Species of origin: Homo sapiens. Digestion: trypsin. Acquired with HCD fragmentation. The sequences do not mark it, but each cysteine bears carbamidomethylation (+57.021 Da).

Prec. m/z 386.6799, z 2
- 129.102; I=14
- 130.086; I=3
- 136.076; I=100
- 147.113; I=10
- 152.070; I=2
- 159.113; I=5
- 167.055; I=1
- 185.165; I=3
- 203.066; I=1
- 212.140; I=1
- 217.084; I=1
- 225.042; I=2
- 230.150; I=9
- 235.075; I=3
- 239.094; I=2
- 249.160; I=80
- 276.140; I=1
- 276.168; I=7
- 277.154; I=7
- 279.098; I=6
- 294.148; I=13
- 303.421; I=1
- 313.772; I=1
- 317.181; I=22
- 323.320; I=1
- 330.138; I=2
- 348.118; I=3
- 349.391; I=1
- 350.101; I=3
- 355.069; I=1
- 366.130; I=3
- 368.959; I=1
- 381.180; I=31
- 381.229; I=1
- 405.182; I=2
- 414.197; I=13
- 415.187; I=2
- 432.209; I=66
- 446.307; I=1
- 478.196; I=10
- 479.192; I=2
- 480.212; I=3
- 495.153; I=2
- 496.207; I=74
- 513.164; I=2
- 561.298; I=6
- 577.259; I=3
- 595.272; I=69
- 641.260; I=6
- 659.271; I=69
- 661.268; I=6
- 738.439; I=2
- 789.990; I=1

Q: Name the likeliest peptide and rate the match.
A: LYDSM(ox)K
Reliability: 99%

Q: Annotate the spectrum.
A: 147.113 [y1] | 294.148 [y2] | 381.180 [y3] | 496.207 [y4] | 659.271 [y5] | 330.138 [y5(2+)] | 277.154 [b2] | 129.102 [y1-H2O] | 130.086 [y1-NH3] | 230.150 [y2-CH4SO] | 317.181 [y3-CH4SO] | 432.209 [y4-CH4SO] | 478.196 [y4-H2O] | 595.272 [y5-CH4SO] | 641.260 [y5-H2O] | 249.160 [a2] | 203.066 [int DS] | 235.075 [int SM(ox)] | 279.098 [int YD] | 348.118 [int YDS-H2O] | 350.101 [int DSM(ox)] | 366.130 [int YDS] | 513.164 [int YDSM(ox)] | 136.076 [imm. Y]

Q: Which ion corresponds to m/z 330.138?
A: The ion observed at m/z 330.138 is y5(2+). It represents the last 5 residues (YDSMK), charge 2+.

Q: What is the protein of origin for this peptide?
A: Annexin A2 (ANXA2, P07355), residues 274 to 279 (shared; other genes: 1).

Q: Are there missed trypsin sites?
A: There are none.